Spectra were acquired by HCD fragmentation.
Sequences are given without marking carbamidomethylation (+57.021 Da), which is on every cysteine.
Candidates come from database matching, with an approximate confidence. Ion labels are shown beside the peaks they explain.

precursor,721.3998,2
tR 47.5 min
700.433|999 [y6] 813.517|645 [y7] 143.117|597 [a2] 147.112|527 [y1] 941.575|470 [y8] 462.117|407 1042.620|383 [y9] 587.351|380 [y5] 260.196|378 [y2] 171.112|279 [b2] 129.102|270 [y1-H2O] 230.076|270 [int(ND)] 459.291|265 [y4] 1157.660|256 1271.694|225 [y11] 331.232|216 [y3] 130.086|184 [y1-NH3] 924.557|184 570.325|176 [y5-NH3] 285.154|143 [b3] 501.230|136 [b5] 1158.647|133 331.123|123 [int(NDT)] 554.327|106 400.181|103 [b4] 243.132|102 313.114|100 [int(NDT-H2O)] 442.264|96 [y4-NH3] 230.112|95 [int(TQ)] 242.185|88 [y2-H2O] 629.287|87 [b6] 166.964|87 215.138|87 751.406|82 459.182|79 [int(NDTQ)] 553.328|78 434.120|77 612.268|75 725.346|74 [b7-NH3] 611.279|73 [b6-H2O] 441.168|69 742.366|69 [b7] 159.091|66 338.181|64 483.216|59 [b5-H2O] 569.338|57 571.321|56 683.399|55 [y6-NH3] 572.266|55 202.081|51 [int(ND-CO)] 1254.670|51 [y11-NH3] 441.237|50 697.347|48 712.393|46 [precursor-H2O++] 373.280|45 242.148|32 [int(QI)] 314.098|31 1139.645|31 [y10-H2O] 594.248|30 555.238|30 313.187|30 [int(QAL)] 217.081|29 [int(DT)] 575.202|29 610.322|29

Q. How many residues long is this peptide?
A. Residues: 13.

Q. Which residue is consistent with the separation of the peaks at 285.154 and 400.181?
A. Gap: 115.027 | Match: aspartate (D) | Residue mass: 115.027

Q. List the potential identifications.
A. GINDTQILQQALK
Posterior probability: 99%

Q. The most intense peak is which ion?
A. What appears at m/z 700.433 is y6, namely the last 6 residues (LQQALK), charge 1+.